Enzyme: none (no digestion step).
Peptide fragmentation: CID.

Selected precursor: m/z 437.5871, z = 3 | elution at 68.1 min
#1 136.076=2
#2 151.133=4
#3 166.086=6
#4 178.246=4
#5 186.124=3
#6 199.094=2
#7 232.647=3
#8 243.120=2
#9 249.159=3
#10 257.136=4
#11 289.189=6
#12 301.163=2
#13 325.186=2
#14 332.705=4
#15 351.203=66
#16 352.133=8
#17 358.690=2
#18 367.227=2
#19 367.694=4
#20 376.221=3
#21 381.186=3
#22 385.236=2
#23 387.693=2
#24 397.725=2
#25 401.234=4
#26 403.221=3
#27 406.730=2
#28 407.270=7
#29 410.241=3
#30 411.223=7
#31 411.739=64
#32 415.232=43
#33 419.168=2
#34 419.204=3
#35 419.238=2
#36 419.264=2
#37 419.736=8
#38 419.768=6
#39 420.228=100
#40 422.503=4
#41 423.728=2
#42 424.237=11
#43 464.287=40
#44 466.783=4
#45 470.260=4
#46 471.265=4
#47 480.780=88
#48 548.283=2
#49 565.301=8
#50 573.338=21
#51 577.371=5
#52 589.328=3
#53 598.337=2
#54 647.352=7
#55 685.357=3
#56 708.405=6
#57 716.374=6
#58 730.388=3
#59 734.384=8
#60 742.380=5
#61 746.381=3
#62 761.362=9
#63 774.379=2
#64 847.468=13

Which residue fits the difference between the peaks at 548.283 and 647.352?
A gap of 99.069 fits valine (V), residue mass 99.068.

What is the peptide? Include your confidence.
1) RYLDVSILGKF, probability 99%

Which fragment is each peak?
166.086 = y1+, 351.203 = y3+, 464.287 = y4+, 232.647 = y4++, 577.371 = y5+, 289.189 = y5++, 332.705 = y6++, 548.283 = b4+, 647.352 = b5+, 734.384 = b6+, 367.694 = b6++, 847.468 = b7+, 424.237 = b7++, 480.780 = b8++, 573.338 = b10++, 716.374 = b6-H2O+, 358.690 = b6-H2O++, 415.232 = b7-H2O++, 186.124 = internal GK, 136.076 = immonium Y

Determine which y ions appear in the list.
y1, y3, y4, y5 and y6.

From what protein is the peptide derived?
N(6)-adenosine-methyltransferase catalytic subunit METTL3 (METTL3, Q86U44), residues 379 to 389.